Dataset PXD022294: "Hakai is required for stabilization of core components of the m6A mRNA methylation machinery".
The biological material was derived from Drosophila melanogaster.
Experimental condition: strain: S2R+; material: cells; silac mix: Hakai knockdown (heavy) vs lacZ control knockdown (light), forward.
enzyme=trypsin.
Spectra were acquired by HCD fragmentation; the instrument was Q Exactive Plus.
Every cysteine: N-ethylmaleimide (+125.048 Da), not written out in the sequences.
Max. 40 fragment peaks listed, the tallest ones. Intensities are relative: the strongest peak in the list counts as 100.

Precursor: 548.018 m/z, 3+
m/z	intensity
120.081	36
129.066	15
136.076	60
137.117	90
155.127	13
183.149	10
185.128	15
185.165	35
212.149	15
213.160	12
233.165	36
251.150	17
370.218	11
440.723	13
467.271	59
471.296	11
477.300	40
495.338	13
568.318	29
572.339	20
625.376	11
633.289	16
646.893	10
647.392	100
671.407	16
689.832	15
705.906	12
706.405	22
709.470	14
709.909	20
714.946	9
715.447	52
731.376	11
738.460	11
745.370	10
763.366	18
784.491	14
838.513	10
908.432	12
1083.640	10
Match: VIK[Label:13C(6)15N(2)]PLEGLLVNHK[Label:13C(6)15N(2)]R[Label:13C(6)15N(4)]
Confidence: 99%
Elemental formula: C56[13C]18H130N14[15N]8O18
Share of listed intensity explained: 33%
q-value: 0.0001
Residues whose order the peaks leave open: V1-I2, P4-L5, E6-L8, N11-K13
Explained peaks:
185.128  y1 +R[Label:13C(6)15N(4)]
572.339  y4 +NHK[Label:13C(6)15N(2)]
671.407  y5 +V
784.491  y6 +L
1083.640  y9 +EGL
647.392  y11²⁺ +PL
715.447  y12²⁺ +K[Label:13C(6)15N(2)]
477.300  y12³⁺
213.160  b2 +VI
185.165  a2